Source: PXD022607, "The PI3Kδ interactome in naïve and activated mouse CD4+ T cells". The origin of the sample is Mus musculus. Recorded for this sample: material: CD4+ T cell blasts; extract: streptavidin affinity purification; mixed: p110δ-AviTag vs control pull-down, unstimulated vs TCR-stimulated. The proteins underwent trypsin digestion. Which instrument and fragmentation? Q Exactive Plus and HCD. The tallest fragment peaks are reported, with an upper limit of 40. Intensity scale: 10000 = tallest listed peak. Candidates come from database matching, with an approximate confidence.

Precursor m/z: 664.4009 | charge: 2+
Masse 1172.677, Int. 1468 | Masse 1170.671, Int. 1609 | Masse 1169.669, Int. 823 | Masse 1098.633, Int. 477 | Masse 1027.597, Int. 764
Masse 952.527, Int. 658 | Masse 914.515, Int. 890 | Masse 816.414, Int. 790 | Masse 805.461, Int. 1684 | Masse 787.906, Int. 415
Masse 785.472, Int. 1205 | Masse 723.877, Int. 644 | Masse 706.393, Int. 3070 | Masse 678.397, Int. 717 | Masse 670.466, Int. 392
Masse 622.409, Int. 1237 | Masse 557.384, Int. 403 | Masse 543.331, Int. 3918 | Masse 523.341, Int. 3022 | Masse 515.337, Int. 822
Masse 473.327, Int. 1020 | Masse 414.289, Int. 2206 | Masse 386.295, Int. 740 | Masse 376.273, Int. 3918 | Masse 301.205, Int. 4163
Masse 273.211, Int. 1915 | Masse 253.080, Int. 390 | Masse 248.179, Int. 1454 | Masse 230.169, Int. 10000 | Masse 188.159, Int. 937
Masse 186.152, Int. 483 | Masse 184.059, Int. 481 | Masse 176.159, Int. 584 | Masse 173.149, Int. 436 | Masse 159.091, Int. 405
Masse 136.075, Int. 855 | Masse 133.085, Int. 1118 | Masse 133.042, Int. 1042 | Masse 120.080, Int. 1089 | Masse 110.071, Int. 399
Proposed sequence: [+229.1629]-ALEYVFK[+229.1629] (0.99)
Elemental formula: C59[13C]8H104N10[15N]2O15
Calculated monoisotopic mass: 1326.7953 Da
Explained intensity: 73%
Bonds covered: 6 of 6
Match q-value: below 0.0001
Source protein: Dedicator of cytokinesis protein 2 (Dock2, Q8C3J5)
Protein positions: 739-745
Peaks accounted for:
Imm-F: 120.080
Imm-Y: 136.075
intact tag: 230.169
a1: 273.211
b1: 301.205
y1: 376.273
a2: 386.295
b2: 414.289
a3: 515.337
y2: 523.341
b3: 543.331
y3: 622.409
a4: 678.397
b4: 706.393
y4: 785.472
b5: 805.461
y5: 914.515
b6: 952.527
y6: 1027.597